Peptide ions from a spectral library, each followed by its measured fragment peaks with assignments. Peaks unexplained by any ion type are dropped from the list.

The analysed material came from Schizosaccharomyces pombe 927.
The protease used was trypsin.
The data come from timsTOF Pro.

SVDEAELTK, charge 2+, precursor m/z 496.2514
248.158  250 "y2"
316.116  292 "internal DEA"
330.129  62 "internal EAE"
343.232  51 "y3-H2O"
361.244  264 "y3"
445.158  136 "internal DEAE"
472.283  140 "y4-H2O"
490.286  56 "y4"
543.310  46 "y5-H2O"
561.326  312 "y5"
672.369  70 "y6-H2O"
690.373  278 "y6"
787.388  153 "y7-H2O"
805.396  1000 "y7"
Conf.: confident, 99%